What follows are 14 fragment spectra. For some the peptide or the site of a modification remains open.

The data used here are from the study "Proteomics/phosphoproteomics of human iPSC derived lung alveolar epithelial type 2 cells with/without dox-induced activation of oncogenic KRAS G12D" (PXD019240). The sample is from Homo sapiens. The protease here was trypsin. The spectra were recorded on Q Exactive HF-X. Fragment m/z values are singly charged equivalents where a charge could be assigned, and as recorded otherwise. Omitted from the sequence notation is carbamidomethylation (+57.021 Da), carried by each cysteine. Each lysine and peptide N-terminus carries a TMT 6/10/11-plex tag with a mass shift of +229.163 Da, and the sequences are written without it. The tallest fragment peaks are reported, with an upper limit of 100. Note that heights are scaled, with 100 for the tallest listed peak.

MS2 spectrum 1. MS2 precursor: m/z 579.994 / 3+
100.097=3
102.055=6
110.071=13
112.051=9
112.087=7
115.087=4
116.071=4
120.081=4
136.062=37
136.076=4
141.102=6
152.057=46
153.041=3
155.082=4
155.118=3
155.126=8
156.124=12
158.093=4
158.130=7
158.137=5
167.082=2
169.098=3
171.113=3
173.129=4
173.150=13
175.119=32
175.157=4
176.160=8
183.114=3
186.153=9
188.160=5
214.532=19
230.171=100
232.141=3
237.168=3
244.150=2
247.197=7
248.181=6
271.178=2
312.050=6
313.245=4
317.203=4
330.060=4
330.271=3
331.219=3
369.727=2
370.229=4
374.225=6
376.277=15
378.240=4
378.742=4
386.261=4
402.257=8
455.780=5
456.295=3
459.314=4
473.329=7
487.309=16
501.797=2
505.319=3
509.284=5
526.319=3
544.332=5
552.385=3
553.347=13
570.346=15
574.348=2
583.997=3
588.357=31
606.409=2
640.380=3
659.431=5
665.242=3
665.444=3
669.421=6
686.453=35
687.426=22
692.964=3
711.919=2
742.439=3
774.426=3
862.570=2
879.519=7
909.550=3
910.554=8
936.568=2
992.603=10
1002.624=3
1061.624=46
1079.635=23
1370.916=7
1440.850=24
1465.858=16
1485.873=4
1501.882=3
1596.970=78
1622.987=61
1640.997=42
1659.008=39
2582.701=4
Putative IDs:
1) SGLTVPTS[Phospho]PKGR (prob. 0.98)
Protein match: Programmed cell death protein 4 (PDCD4, Q53EL6); Position in protein: 87-98; Order taken from the database: P6-S8, P9-K10
Fragment annotation: 230.17: cleaved tag | 686.45: y4 | 175.12: y1 | 588.36: b4 | 687.43: b5 | 487.31: b3 | 570.35: b4-H2O | 112.09: imm(R-NH3) | 669.42: b5-H2O | 374.23: b2 | 659.43: a5 | 158.09: y1-NH3 | 317.20: b1 | 378.24: y5-H3PO4²⁺ | 459.31: a3 | 232.14: y2

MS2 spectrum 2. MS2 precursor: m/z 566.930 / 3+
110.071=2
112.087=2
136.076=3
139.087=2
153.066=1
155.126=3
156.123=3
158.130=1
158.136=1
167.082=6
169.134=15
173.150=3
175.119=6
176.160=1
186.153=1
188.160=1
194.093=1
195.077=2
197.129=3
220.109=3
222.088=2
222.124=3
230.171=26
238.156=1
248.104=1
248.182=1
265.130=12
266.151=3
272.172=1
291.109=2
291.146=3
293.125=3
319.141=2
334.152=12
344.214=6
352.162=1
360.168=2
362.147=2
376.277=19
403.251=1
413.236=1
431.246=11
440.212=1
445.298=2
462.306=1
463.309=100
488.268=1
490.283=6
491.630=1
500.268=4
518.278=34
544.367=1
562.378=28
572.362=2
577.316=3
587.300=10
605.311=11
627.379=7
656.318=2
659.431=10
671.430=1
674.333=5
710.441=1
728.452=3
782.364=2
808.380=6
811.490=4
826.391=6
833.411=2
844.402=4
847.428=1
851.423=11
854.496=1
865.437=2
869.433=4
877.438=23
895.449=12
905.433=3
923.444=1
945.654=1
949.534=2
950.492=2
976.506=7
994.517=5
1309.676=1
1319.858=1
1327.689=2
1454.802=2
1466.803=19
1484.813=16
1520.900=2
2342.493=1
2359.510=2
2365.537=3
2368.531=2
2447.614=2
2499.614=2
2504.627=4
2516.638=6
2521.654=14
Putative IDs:
1) NSSSS[Phospho]TS[Phospho]PVSK (prob. 0.60)
2) NSSSST[Phospho]S[Phospho]PVSK (prob. 0.30)
3) NSSSS[Phospho]T[Phospho]SPVSK (prob. 0.05)
The doubt is over which residue is modified.
Protein match: Adenomatous polyposis coli protein (APC, P25054); Position in protein: 2238-2248
Fragment annotation (best match): 463.31: y2 | 518.28: b3 | 562.38: y3 | 230.17: cleaved tag | 376.28: y1 | 169.13: int. PV-CO | 431.25: b2 | 605.31: b4 | 659.43: y4 | 587.30: b4-H2O | 344.21: b1 | 490.28: a3 | 674.33: b5-H3PO4 | 500.27: b3-H2O | 197.13: int. PV | 728.45: y5-H3PO4 | 577.32: a4 | 445.30: y2-H2O | 544.37: y3-H2O | 403.25: a2 | 413.24: b2-H2O

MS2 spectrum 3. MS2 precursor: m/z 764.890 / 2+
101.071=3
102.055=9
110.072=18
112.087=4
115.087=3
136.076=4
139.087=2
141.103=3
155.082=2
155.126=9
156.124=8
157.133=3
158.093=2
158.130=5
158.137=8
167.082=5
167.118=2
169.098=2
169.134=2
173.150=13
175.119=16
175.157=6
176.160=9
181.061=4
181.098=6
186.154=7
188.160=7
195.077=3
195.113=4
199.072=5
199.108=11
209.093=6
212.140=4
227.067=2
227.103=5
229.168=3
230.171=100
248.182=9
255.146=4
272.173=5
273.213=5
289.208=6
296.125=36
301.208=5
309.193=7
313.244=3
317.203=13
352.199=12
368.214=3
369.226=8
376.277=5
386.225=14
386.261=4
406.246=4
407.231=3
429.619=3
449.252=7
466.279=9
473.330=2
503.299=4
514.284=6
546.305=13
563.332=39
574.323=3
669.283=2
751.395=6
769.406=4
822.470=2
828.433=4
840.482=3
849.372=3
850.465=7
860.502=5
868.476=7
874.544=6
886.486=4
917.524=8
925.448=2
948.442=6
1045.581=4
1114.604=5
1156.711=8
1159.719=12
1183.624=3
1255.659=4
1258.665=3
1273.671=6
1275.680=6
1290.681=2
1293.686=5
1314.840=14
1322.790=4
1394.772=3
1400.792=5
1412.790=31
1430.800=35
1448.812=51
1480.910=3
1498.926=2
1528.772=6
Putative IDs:
1) SS[Phospho]QGPTVPPPPR (prob. 0.99)
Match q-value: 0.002; Protein match: Transmembrane protein 163 (TMEM163, Q8TC26); Position in protein: 11-22; Order taken from the database: P5-V7
Fragment annotation: 230.17: cleaved tag | 563.33: y5 | 175.12: y1 | 386.23: b2-H3PO4 | 317.20: b1 | 546.31: y5-NH3 | 352.20: y3-NH3 | 466.28: y4 | 369.23: y3 | 917.52: y9 | 868.48: b7-H3PO4 | 449.25: y4-NH3 | 289.21: a1 | 514.28: b3-H3PO4 | 1528.77: parent | 948.44: b7-H2O | 860.50: y8 | 272.17: y2 | 1114.60: y11-H3PO4 | 112.09: imm(R-NH3) | 769.41: b6-H3PO4 | 1045.58: y10 | 255.15: y2-NH3 | 101.07: imm(Q) | 849.37: b6-H2O | 158.09: y1-NH3 | 669.28: b4

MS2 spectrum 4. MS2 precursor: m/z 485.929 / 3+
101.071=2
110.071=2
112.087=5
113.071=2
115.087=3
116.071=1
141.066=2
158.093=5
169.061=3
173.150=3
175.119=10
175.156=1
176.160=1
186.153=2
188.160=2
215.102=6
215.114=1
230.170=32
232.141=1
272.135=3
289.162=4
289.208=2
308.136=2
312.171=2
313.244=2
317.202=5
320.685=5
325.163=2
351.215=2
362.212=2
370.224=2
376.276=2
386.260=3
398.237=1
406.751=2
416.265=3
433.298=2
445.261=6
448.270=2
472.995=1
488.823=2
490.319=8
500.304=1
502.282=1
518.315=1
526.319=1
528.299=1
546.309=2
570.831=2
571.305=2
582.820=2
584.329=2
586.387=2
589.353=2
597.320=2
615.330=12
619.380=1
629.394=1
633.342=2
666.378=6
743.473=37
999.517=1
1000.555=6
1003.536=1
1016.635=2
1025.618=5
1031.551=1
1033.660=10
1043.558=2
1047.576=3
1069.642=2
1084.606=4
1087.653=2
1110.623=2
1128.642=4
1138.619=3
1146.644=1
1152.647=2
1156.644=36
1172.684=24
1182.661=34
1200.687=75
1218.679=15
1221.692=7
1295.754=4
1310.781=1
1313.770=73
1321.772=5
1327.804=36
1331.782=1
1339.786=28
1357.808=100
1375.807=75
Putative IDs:
1) SQTS[Phospho]PKGGR (prob. 0.90)
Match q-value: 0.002; Protein match: Serine/arginine repetitive matrix protein 2 (SRRM2, Q9UQ35); Position in protein: 1090-1098; Order taken from the database: P5-K6
Fragment annotation: 743.47: y5 | 230.17: cleaved tag | 615.33: b4-H3PO4 | 175.12: y1 | 445.26: b2 | 112.09: imm(R-NH3) | 317.20: b1 | 158.09: y1-NH3 | 289.16: y3 | 272.14: y3-NH3 | 546.31: b3 | 289.21: a1 | 101.07: imm(Q) | 406.75: y6-H3PO4²⁺ | 1069.64: b6-H3PO4 | 629.39: y4-NH3 | 528.30: b3-H2O | 232.14: y2 | 518.32: a3 | 215.11: y2-NH3

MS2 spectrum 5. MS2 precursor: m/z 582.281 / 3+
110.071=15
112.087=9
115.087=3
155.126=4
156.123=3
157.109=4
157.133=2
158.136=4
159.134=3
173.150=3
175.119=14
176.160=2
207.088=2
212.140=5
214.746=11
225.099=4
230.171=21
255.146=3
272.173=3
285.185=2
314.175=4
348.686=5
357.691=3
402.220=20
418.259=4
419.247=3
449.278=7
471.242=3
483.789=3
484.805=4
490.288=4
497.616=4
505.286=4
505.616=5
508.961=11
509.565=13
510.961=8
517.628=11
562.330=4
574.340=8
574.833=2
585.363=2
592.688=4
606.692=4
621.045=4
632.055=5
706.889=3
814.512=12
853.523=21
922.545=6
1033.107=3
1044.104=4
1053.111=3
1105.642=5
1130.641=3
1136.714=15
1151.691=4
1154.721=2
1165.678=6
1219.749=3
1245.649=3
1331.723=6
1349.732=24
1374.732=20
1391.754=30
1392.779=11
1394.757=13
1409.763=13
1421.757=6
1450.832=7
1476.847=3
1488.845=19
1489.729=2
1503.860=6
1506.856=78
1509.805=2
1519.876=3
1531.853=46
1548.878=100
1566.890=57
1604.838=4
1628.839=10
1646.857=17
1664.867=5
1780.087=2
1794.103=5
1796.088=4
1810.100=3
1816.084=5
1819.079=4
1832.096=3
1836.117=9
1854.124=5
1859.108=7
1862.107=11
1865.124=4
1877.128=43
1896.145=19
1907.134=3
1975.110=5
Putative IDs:
1) GDS[Phospho]RS[Phospho]PSHKR (prob. 0.70)
2) GDS[Phospho]RSPS[Phospho]HKR (prob. 0.20)
The doubt is over which residue is modified.
Protein match: Serine/arginine repetitive matrix protein 2 (SRRM2, Q9UQ35); Position in protein: 2725-2734
Fragment annotation (best match): 230.17: cleaved tag | 853.52: y5 | 402.22: b2 | 110.07: imm(H) | 175.12: y1 | 112.09: imm(R-NH3) | 922.55: y6-H3PO4 | 314.18: b4-H3PO4²⁺ | 157.11: y1-H2O | 418.26: y5-H2O²⁺ | 471.24: b3-H3PO4 | 1245.65: y8-H3PO4

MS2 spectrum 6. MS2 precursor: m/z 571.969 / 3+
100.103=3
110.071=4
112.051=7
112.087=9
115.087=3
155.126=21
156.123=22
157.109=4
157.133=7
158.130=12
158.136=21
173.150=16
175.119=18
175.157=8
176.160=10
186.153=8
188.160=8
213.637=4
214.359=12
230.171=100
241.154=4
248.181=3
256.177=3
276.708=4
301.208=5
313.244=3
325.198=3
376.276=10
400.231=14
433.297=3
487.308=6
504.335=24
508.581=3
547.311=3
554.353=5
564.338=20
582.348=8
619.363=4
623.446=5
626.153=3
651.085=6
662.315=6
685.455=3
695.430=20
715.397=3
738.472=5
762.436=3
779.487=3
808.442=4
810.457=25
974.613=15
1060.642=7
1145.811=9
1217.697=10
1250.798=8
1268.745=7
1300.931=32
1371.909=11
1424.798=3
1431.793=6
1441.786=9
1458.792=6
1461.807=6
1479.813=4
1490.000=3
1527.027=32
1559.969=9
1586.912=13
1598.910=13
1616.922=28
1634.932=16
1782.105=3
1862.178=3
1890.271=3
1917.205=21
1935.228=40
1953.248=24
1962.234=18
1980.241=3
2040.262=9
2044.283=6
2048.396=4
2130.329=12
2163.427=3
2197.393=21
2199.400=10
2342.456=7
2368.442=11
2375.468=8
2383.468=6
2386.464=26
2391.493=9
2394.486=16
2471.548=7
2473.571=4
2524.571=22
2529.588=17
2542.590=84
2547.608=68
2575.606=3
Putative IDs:
1) AIKSDSSS[Phospho]PQR (prob. 0.70)
2) AIKSDSS[Phospho]SPQR (prob. 0.15)
The doubt is over which residue is modified.
Protein match: T-complex protein 11-like protein 1 (TCP11L1, Q9NUJ3); Position in protein: 39-49
Fragment annotation (best match): 230.17: cleaved tag | 175.12: y1 | 400.23: y3 | 112.09: imm(R-NH3) | 1060.64: b6 | 487.31: b5²⁺ | 301.21: b1 | 157.11: y1-H2O

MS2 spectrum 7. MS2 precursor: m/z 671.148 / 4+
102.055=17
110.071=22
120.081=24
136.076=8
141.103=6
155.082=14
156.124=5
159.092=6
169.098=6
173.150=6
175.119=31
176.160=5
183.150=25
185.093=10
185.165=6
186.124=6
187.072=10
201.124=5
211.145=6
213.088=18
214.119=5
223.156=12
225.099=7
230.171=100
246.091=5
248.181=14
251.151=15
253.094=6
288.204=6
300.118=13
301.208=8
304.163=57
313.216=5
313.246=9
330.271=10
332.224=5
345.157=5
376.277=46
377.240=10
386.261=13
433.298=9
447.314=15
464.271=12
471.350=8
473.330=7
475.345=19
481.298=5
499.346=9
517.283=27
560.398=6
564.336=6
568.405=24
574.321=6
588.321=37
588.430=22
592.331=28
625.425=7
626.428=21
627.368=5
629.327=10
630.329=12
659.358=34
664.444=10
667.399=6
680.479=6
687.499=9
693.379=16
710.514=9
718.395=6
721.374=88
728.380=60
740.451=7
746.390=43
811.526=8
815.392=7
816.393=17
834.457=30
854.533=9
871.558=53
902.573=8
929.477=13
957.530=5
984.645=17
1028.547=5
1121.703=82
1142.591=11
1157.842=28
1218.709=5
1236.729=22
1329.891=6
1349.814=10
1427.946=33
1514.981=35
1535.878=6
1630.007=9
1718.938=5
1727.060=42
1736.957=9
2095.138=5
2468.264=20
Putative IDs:
1) ASEAASPLPDSPGDKLVIVK (prob. 0.99)
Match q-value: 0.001; Protein match: Tensin-3 (TNS3, Q68CZ2); Position in protein: 1144-1163; Order taken from the database: S2-E3, P7-P12, G13-D14, K15-L16
Fragment annotation: 230.17: cleaved tag | 728.38: b6-H2O | 376.28: y1 | 746.39: b6 | 588.32: b4 | 659.36: b5 | 1157.84: y6 | 517.28: b3 | 588.43: y3 | 475.35: y2 | 102.06: imm(E) | 300.12: int. PDS | 687.50: y4 | 854.53: y12-H2O²⁺ | 301.21: b1 | 740.45: int. PGDKL | 718.40: a6 | 1329.89: y8 | 627.37: int. PGDK

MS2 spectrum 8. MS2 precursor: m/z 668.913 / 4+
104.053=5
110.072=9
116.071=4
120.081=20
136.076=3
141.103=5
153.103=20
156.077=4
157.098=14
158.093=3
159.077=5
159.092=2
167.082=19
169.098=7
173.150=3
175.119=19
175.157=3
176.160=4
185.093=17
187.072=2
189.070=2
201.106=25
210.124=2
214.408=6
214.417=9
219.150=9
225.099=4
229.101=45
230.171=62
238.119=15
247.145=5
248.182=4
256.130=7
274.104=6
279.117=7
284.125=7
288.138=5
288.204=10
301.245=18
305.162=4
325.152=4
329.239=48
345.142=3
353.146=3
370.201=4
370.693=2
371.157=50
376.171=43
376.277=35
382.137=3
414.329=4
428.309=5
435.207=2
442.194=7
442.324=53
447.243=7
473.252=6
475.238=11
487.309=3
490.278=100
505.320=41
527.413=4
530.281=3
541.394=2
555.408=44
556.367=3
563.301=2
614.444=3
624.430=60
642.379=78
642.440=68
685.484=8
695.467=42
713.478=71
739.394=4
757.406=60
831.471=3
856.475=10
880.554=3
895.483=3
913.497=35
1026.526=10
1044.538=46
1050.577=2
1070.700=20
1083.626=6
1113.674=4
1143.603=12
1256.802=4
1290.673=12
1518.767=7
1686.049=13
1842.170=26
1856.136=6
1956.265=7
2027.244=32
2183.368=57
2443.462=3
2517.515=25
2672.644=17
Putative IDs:
1) VVLKGDVSLKDIIDPAFR (prob. 0.90)
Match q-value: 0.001; Protein match: Di-N-acetylchitobiase (CTBS, Q01459); Position in protein: 102-119; Order taken from the database: K4-D6, V7-S8, L9-D11, I12-D14, P15-F17
Fragment annotation: 490.28: y4 | 230.17: cleaved tag | 2183.37: b14 | 329.24: b1 | 1842.17: b11 | 120.08: imm(F) | 1070.70: b6 | 175.12: y1 | 301.25: a1 | 2672.64: parent | 284.13: int. DPA | 473.25: y4-NH3 | 428.31: b2 | 1256.80: b8 | 305.16: y2-NH3 | 831.47: y7 | 158.09: y1-NH3 | 541.39: b3

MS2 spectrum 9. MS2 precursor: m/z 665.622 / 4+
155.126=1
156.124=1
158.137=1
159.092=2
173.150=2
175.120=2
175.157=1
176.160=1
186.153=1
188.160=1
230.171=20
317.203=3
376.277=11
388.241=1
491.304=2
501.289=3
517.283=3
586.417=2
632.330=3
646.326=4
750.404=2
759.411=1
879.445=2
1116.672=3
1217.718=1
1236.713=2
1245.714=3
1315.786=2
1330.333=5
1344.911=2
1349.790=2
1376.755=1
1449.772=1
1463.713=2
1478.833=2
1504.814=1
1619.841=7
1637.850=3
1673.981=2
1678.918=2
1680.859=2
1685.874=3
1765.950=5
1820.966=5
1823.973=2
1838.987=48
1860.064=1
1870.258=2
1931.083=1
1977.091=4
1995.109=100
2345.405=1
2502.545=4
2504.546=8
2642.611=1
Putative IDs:
1) EAAMPAWGLEQRPHVAGKPR (prob. 0.90)
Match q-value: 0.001; Protein match: Protein CUSTOS (CUSTOS, Q96C57); Position in protein: 28-47; Order taken from the database: E1-A3, G8-P19
Fragment annotation: 230.17: cleaved tag | 501.29: b3 | 632.33: b4 | 159.09: imm(W) | 175.12: y1 | 1673.98: y13 | 1860.06: y14 | 1931.08: y15

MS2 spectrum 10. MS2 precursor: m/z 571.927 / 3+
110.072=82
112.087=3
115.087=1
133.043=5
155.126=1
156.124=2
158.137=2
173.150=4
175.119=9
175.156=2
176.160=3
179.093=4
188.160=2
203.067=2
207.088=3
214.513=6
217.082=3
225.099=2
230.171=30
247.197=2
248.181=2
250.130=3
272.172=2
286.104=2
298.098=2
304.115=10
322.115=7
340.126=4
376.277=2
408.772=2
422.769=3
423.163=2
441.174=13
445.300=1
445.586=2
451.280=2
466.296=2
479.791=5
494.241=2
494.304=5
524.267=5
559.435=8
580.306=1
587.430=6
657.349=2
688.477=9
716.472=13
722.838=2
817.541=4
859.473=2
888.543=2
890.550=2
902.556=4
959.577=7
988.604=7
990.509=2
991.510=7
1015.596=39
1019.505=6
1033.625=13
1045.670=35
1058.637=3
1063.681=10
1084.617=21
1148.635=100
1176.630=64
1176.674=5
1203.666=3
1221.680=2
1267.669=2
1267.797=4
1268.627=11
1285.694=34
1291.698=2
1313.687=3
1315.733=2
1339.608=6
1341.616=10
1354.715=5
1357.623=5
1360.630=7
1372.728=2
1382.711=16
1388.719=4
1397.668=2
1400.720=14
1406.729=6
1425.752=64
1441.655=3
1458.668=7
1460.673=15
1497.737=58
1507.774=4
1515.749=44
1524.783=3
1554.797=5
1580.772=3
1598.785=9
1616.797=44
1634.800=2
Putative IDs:
1) KEQGGGCHS[Phospho]DT (prob. 0.98)
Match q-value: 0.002; Protein match: Frizzled-6 (FZD6, O60353); Position in protein: 696-706; Order taken from the database: C7-T11
Fragment annotation: 110.07: imm(H) | 1015.60: b6 | 230.17: cleaved tag | 716.47: b2 | 441.17: y4-H3PO4 | 304.12: y3-H3PO4 | 688.48: a2 | 559.44: a1 | 587.43: b1 | 133.04: imm(C(cam)) | 479.79: b5²⁺ | 217.08: y2-H2O | 422.77: b3²⁺ | 451.28: b4²⁺

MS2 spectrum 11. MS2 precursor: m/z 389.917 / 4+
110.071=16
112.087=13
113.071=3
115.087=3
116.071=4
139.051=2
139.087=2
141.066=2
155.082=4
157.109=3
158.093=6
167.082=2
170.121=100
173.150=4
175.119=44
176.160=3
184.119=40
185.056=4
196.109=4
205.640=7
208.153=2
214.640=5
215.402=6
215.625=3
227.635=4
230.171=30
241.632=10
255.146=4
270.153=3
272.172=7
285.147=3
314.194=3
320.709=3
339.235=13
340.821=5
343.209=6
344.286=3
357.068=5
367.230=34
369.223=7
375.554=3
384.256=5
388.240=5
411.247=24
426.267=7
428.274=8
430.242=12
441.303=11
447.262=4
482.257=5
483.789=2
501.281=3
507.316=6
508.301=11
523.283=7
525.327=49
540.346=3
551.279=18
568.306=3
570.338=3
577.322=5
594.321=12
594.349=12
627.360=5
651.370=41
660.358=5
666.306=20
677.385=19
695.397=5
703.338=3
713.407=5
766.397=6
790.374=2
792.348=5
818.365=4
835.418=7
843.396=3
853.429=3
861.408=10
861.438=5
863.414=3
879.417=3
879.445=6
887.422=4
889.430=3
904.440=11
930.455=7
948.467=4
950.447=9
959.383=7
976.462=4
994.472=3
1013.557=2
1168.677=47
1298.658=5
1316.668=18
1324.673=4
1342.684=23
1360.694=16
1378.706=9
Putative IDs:
1) HDS[Phospho]DTS[Phospho]PPRR (prob. 0.85)
2) HDSDT[Phospho]S[Phospho]PPRR (prob. 0.10)
The doubt is over which residue is modified.
Protein match: BUD13 homolog (BUD13, Q9BRD0); Position in protein: 170-179; Order taken from the database: S3-S6, P8-R9
Fragment annotation (best match): 525.33: y4 | 175.12: y1 | 184.12: b1²⁺ | 367.23: b1 | 230.17: cleaved tag | 411.25: y3-NH3 | 666.31: b4-H3PO4 | 551.28: b3-H3PO4 | 110.07: imm(H) | 112.09: imm(R-NH3) | 339.24: a1 | 594.35: y5-H3PO4 | 508.30: y4-NH3 | 241.63: b2²⁺ | 428.27: y3 | 507.32: y4-H2O | 158.09: y1-NH3 | 214.64: y3²⁺ | 695.40: y6-H3PO4 | 482.26: b2 | 157.11: y1-H2O | 314.19: y2-NH3

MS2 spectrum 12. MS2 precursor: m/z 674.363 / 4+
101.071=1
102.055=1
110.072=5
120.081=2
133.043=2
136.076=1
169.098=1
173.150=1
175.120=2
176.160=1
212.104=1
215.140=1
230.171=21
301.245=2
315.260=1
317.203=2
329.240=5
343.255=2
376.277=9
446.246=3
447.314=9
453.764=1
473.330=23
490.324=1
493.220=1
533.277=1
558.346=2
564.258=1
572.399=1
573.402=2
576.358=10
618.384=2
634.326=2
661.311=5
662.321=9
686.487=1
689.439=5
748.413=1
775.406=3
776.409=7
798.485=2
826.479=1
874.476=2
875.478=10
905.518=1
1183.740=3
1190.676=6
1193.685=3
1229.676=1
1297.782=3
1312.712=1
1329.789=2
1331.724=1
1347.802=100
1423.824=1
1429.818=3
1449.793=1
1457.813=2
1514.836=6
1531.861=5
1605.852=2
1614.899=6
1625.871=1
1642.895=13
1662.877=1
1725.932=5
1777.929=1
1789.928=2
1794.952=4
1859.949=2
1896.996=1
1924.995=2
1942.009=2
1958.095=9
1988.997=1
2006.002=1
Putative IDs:
1) IFQAHKNCGQM[Oxidation]SEIEAK (prob. 0.99)
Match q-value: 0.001; Protein match: Talin-1 (TLN1, Q9Y490); Position in protein: 279-295; Order taken from the database: A4-H5, S12-E13
Fragment annotation: 230.17: cleaved tag | 1642.90: b10 | 576.36: y3 | 447.31: y2 | 376.28: y1 | 1614.90: a10 | 1514.84: b9 | 1725.93: b11-CH4SO | 110.07: imm(H) | 689.44: y4 | 1183.74: b6 | 1297.78: b7 | 1429.82: a8 | 1789.93: b11 | 343.26: b1 | 618.38: b3 | 1942.01: b13-CH4SO | 120.08: imm(F) | 1859.95: b12-NH3 | 558.35: y3-H2O | 133.04: imm(C(cam)) | 1457.81: b8 | 798.49: a5 | 905.52: y6 | 102.06: imm(E) | 101.07: imm(Q) | 826.48: b5 | 490.32: b2 | 2006.00: b13 | 315.26: a1 | 1625.87: b10-NH3

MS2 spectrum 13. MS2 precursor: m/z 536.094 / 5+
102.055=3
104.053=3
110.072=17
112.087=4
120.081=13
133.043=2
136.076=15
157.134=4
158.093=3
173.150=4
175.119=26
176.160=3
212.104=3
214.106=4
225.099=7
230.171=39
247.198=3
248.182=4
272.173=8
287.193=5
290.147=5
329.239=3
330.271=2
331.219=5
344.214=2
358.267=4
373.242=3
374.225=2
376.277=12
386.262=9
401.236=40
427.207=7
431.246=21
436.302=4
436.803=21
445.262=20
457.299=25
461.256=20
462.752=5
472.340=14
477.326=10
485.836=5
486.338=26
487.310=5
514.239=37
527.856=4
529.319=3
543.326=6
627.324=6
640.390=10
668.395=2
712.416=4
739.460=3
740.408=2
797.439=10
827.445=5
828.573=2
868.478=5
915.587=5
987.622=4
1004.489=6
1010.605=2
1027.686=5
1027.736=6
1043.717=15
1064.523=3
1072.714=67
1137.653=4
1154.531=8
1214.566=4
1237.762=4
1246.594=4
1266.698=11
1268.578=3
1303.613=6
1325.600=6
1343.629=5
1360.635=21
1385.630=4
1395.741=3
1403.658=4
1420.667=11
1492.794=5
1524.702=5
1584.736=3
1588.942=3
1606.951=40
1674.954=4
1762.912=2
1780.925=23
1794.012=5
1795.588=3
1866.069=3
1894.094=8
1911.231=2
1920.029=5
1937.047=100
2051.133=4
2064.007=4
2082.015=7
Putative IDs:
1) TNPEEKKCFDLISHDR (prob. 0.99)
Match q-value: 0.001; Protein match: Arf-GAP with SH3 domain, ANK repeat and PH domain-containing protein 2 (ASAP2, O43150); Position in protein: 358-373; Order taken from the database: P3-C8, F9-D10
Fragment annotation: 1937.05: b10 | 230.17: cleaved tag | 514.24: y4 | 175.12: y1 | 445.26: b2 | 110.07: imm(H) | 120.08: imm(F) | 427.21: y3 | 627.32: y5 | 1920.03: b10-NH3 | 290.15: y2 | 331.22: b1 | 214.11: y3²⁺ | 1674.95: b8 | 112.09: imm(R-NH3) | 102.06: imm(E) | 158.09: y1-NH3 | 740.41: y6 | 133.04: imm(C(cam))

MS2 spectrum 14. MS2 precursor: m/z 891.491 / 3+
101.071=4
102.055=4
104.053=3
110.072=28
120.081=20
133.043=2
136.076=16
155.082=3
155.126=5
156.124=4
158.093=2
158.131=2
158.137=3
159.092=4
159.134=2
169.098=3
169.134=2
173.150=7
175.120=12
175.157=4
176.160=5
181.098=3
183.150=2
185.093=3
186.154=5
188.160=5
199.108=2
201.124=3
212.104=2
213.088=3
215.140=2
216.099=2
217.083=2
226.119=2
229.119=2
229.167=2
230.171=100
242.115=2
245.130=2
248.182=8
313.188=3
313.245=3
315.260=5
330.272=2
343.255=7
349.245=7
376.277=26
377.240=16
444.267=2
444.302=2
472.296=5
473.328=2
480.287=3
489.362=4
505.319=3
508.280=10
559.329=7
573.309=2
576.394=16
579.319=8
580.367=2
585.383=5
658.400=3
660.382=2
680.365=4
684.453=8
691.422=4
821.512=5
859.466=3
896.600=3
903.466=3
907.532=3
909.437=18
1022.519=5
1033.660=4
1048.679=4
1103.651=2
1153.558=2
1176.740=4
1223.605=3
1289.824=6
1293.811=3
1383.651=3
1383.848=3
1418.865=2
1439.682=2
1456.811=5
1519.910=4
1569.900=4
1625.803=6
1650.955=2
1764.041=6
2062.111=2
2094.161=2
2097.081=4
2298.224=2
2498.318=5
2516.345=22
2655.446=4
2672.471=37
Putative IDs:
1) FMATNDLMTELQKDSIK (prob. 0.99)
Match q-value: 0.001; Protein match: Cullin-associated NEDD8-dissociated protein 1 (CAND1, Q86VP6); Position in protein: 24-40; Order taken from the database: N5-D6
Fragment annotation: 230.17: cleaved tag | 2672.47: parent | 376.28: y1 | 120.08: imm(F) | 909.44: b6 | 377.24: b1 | 576.39: y3 | 508.28: b2 | 579.32: b3 | 349.25: a1 | 1764.04: y11 | 1289.82: y7 | 1022.52: b7 | 2097.08: b14 | 691.42: y4 | 102.06: imm(E) | 680.37: b4 | 1519.91: y9 | 101.07: imm(Q) | 1176.74: y6 | 1048.68: y5 | 489.36: y2 | 104.05: imm(M) | 480.29: a2 | 1383.65: b10 | 2094.16: y14 | 1153.56: b8 | 1650.96: y10 | 1418.87: y8